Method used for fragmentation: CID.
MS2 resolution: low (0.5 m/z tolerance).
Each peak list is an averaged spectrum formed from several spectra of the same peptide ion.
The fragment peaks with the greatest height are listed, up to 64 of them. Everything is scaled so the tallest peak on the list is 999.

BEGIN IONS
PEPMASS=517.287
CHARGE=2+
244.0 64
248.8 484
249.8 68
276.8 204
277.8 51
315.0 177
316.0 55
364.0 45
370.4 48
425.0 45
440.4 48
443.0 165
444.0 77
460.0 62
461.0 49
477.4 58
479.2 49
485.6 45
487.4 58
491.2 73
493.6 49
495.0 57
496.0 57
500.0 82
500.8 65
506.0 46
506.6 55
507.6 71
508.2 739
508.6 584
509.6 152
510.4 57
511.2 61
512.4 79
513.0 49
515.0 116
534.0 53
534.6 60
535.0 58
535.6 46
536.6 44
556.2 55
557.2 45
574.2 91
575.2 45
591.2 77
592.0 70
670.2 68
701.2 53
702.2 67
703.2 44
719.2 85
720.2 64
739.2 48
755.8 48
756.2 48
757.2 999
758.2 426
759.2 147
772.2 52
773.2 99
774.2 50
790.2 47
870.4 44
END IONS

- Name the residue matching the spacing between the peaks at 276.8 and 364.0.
  The interval measures 87.2 and matches serine (S), residue mass 87.0.

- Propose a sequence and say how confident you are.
  YLSNIQAPK 99%

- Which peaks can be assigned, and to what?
  757.2	y7
508.2	parent-18^2
248.8	a2
758.2	y7 M+1
276.8	b2
315.0	y3
443.0	y4
773.2	b7-17
574.2	b5-17
719.2	b6
591.2	b5
670.2	y6
702.2	b6-17
244.0	y2
460.0	b4-18
556.2	y5
701.2	b6-18
772.2	b7-18
774.2	b7-17 M+1
739.2	y7-18
790.2	b7
364.0	b3
575.2	b5-17 M+1